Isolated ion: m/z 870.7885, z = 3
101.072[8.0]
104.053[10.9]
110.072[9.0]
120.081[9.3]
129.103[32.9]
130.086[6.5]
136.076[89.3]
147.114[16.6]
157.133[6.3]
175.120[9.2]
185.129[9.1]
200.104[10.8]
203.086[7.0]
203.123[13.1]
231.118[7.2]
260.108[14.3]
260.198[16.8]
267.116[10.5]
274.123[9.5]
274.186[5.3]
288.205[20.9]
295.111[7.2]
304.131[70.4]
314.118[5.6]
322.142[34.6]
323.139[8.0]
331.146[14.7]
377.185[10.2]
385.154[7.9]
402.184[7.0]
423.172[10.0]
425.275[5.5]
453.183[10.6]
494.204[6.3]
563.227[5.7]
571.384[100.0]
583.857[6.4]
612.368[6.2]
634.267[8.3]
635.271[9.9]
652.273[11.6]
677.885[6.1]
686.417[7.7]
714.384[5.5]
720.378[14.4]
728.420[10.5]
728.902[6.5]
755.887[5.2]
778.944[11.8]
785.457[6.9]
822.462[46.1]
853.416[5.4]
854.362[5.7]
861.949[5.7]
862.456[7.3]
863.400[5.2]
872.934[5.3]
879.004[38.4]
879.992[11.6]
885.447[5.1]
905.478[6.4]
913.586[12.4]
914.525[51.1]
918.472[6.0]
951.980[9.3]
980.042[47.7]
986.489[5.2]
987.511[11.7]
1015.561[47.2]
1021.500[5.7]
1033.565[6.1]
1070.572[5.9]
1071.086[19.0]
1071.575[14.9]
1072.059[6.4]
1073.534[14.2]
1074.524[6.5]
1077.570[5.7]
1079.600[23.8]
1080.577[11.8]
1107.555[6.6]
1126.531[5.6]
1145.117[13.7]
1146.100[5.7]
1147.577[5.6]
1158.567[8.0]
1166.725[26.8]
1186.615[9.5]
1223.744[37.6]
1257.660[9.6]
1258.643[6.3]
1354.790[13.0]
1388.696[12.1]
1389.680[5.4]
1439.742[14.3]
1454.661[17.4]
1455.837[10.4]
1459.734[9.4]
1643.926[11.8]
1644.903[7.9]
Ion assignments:
y1 +K: 147.114
y2 +I: 260.198
y5 +PTL: 571.384
y6 +D: 686.417
y8 +KV: 913.586
y11 +PGV: 1166.725
y11++: 583.857
y12 +G: 1223.744
y12++: 612.368
y13 +M: 1354.790
y13++: 677.885
y14 +T: 1455.837
y14++: 728.420
y15++ +T: 778.944
y16 +S: 1643.926
y16++: 822.462
y17++ +I: 879.004
y18++ +A: 914.525
y19++ +M: 980.042
y20++ +A: 1015.561
y21++ +Q: 1079.600
y22++ +M: 1145.117
b3 +GTY: 322.142
b4 +M: 453.183
b6 +QA: 652.273
b8 +MA: 854.362
y1-H2O: 129.103
y1-NH3: 130.086
y21-H2O++: 1070.572
y21-NH3++: 1071.086
b3-H2O: 304.131
b5-H2O: 563.227
b6-H2O: 634.267
internal-AI-CO: 157.133
internal-AI: 185.129
internal-QA: 200.104
internal-AM: 203.086
internal-MQ: 260.108
internal-YM-CO: 267.116
internal-AMA: 274.123
internal-YM: 295.111
internal-MQA: 331.146
internal-QAMA: 402.184
internal-YMQ: 423.172
internal-PTLI: 425.275
Imm-Q: 101.072
Imm-M: 104.053
Imm-Y: 136.076
First choice: GTYMQAMAISTTMGPGVKVDPTLIK, secure, 99%
Modified residues: none; Formula: C114H192N28O35S3; Precursor mass error: +6.5 ppm; Bond coverage: 17 of 24; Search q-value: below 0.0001; Source protein: Large ribosomal subunit protein uL1 (rplA, Q727D0); Organism: Nitratidesulfovibrio vulgaris; Observed mass: 2609.344 Da; Order taken from the database: G1-Y3, P15-V17, K18-V19, P21-L23

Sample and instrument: Species listed for the study: Nitratidesulfovibrio vulgaris str. Hildenborough and Methanococcus maripaludis S2. Sample conditions: material: whole cells; medium: CCMA medium, anaerobic, 37 °C; time: stationary phase. Proteins were cut into peptides with trypsin. Tandem mass spectra were obtained on Orbitrap Exploris 480 by means of HCD fragmentation.